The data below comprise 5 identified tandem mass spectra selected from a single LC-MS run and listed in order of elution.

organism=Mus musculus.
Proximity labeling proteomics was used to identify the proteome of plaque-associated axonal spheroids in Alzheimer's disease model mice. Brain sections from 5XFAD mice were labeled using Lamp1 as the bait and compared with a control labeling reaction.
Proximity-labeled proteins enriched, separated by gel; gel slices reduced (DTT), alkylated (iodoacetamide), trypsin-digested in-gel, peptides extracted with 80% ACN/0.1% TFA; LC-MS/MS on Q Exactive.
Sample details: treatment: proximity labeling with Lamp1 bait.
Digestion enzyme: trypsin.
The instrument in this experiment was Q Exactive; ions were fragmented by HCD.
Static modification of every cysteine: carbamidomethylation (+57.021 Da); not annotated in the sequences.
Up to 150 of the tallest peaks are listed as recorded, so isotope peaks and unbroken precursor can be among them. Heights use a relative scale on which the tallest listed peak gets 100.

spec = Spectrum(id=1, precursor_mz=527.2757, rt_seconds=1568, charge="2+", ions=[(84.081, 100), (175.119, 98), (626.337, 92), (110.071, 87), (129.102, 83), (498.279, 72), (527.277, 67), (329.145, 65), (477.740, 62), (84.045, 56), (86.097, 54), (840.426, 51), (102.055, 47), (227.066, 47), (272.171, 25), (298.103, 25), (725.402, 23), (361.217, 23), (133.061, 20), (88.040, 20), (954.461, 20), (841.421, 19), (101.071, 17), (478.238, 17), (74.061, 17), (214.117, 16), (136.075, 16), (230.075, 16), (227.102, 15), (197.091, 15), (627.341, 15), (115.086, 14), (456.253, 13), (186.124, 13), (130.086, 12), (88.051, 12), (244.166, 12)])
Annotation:
84.045: imm(Q-NH3)
88.040: imm(D)
101.071: imm(Q)
110.071: imm(H)
175.119: y1
186.124: a2
197.091: b2-NH3
214.117: b2
230.075: int(ND)
329.145: b3
361.217: y3
477.740: y8²⁺
478.238: y8²⁺ isotope
498.279: y4
527.277: precursor²⁺
626.337: y5
627.341: y5 isotope
725.402: y6
840.426: y7
841.421: y7 isotope
954.461: y8
Peptide candidates: {"VNDVQHSVR": "very strong, 99%"}

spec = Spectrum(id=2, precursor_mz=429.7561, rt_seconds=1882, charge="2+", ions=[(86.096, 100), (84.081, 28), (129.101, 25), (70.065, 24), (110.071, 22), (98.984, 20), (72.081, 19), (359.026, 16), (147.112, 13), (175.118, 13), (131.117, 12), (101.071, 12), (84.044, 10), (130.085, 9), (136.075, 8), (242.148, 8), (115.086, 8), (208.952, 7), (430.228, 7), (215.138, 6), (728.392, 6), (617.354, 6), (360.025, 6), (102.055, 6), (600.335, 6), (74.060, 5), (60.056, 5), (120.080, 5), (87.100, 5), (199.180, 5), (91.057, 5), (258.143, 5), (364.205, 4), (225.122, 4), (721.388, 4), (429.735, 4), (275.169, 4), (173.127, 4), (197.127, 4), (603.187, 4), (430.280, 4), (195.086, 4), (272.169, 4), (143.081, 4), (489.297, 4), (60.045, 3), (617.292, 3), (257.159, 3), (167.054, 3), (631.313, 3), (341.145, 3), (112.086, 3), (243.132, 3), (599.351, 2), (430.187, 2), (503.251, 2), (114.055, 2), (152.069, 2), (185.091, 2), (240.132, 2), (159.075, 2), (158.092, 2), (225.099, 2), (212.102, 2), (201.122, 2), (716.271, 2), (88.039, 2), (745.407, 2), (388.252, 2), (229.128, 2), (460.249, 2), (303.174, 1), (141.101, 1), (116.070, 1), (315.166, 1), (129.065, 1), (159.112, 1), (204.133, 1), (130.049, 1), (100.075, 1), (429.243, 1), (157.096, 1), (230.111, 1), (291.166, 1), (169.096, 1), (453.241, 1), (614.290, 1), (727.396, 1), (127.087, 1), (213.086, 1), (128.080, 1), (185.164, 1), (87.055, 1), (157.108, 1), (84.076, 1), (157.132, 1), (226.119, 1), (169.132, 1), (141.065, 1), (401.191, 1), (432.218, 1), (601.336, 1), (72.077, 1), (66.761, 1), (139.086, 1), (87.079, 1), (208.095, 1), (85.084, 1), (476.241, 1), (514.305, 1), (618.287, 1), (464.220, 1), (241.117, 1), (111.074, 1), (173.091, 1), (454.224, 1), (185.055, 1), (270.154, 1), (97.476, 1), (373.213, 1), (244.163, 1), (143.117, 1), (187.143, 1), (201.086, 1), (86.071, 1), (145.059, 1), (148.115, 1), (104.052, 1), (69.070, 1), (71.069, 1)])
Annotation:
74.060: imm(T)
84.044: imm(Q-NH3)
84.081: imm(K-NH3)
85.084: imm(K-NH3) isotope
86.096: imm(L/I)
87.100: imm(L/I) isotope
101.071: imm(Q)
129.101: y1-H2O
130.085: y1-NH3
147.112: y1
148.115: y1 isotope
225.122: b2-NH3
242.148: b2
257.159: y2-H2O
258.143: y2-NH3
275.169: y2
364.205: y6-H2O²⁺
373.213: y6²⁺
388.252: y3
453.241: b4-H2O
454.224: b4-NH3
489.297: y4
599.351: y5-H2O
600.335: y5-NH3
601.336: y5-NH3 isotope
617.354: y5
727.396: y6-H2O
728.392: y6-NH3
745.407: y6
Peptide candidates: {"LQQTLQK": "very strong, 99%"}

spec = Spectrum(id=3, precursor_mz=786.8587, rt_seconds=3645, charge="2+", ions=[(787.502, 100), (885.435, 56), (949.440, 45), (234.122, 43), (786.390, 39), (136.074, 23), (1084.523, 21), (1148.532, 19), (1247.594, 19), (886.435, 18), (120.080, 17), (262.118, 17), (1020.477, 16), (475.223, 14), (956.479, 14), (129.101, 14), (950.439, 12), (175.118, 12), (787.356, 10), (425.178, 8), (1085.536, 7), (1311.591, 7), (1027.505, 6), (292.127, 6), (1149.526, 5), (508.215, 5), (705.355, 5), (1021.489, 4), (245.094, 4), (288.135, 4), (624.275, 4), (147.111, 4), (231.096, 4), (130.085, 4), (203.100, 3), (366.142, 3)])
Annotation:
120.080: imm(F)
136.074: imm(Y)
175.118: y1
203.100: int(ET-CO)
231.096: int(ET)
234.122: a2
245.094: b2-NH3
262.118: b2
292.127: int(YGA)
425.178: b3
475.223: y8²⁺
624.275: b6
705.355: y6
885.435: y8-CH4SO
886.435: y8-CH4SO isotope
949.440: y8
950.439: y8 isotope
956.479: y9-CH4SO
1020.477: y9
1021.489: y9 isotope
1148.532: y11
1149.526: y11 isotope
1247.594: y12-CH4SO
1311.591: y12
Peptide candidates: {"NFYGAAPM[+15.9949]TAETQR": "strong, 90%"}

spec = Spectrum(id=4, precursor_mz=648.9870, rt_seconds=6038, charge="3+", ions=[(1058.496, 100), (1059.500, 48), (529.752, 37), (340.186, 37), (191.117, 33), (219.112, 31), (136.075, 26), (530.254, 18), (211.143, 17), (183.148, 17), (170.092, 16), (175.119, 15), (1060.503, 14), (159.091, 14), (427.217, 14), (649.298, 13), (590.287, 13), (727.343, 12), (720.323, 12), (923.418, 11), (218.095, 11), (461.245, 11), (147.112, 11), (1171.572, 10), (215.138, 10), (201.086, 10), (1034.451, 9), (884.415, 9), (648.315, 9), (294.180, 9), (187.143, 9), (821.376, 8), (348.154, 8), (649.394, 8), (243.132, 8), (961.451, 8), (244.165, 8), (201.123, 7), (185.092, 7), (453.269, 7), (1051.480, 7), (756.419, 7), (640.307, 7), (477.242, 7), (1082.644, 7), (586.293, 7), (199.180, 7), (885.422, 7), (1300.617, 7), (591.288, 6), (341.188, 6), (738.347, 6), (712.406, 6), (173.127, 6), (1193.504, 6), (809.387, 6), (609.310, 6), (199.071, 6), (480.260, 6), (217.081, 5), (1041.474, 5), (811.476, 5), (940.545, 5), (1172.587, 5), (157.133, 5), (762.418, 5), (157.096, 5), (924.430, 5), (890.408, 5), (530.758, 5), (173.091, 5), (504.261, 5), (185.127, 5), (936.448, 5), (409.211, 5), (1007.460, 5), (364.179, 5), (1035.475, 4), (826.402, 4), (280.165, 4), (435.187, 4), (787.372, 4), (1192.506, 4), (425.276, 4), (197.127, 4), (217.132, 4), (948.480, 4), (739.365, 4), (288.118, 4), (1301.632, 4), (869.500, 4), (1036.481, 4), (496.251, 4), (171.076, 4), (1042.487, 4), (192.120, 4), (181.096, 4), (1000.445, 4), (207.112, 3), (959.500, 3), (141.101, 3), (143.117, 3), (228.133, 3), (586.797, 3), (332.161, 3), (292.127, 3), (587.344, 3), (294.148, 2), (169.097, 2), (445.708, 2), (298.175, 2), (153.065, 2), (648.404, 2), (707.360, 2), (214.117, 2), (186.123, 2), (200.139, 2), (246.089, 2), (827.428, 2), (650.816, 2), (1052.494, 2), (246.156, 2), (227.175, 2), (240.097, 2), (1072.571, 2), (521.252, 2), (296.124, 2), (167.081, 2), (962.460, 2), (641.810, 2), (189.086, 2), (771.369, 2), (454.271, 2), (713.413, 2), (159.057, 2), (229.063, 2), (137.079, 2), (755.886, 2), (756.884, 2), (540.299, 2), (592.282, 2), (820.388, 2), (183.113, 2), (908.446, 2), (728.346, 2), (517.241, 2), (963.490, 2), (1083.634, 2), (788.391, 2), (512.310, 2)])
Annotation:
136.075: imm(Y)
137.079: imm(Y) isotope
175.119: y1
191.117: a2
192.120: a2 isotope
219.112: b2
246.156: y2
280.165: int(SPL-H2O)
288.118: int(AES)
298.175: int(SPL)
332.161: int(PAY)
340.186: int(PLE)
341.188: int(PLE) isotope
348.154: b3
364.179: y7²⁺
427.217: int(ESPL)
435.187: b4
445.708: y8²⁺
453.269: int(PLEI)
454.271: int(PLEI) isotope
461.245: y5
529.752: y10²⁺
530.254: y10²⁺ isotope
530.758: y10²⁺ 2nd isotope
586.293: y11²⁺
586.797: y11²⁺ isotope
590.287: y6
591.288: y6 isotope
641.810: y12-H2O²⁺
650.816: y12²⁺
707.360: y13²⁺
727.343: y7
728.346: y7 isotope
755.886: y14²⁺
771.369: b14²⁺
890.408: y8
961.451: y9
962.460: y9 isotope
1041.474: y10-NH3
1042.487: y10-NH3 isotope
1058.496: y10
1059.500: y10 isotope
1060.503: y10 2nd isotope
1171.572: y11
1300.617: y12
1301.632: y12 isotope
Peptide candidates: {"FAESPLEIPAYHEGASAR": "very strong, 99%"}
Probable co-eluting peptide: NMQNAEEWFK (2+), giving y1 147.112, b2 246.089, y2 294.180, y3 480.260, y5 738.347, y7 923.418, y8 1051.480

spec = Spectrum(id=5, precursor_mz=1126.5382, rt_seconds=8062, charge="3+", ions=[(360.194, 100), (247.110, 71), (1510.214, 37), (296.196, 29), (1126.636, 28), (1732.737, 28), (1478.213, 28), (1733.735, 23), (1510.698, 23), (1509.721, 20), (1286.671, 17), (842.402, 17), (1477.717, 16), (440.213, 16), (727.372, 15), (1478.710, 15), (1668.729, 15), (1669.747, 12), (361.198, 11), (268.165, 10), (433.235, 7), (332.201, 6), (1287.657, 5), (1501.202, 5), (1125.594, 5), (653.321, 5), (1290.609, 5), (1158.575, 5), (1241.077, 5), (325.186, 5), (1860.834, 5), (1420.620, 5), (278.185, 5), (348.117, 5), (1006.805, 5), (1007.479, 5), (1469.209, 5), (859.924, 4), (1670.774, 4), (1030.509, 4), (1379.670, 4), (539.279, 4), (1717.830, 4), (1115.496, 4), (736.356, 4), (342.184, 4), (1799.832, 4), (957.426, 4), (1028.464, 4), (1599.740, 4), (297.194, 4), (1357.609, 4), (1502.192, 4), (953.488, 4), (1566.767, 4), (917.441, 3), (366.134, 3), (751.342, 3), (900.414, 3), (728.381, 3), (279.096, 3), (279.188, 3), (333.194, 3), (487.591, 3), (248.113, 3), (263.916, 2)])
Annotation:
247.110: b2
248.113: b2 isotope
268.165: int(IPG)
296.196: b3-CH4SO
325.186: int(IPGG)
332.201: a3
342.184: b3-H2O
360.194: b3
361.198: b3 isotope
433.235: y4
440.213: int(PGGID)
539.279: int(PGGIDV)
727.372: y6
728.381: y6 isotope
842.402: y7
957.426: y8
1006.805: y28³⁺
1028.464: y9
1115.496: y10
1501.202: y28-NH3²⁺
1732.737: y16
1733.735: y16 isotope
1860.834: y17
Peptide candidates: {"M[+15.9949]VIPGGIDVNTYLQKPSQGM[+15.9949]TSADDFFQGTK": "strong, 90%"}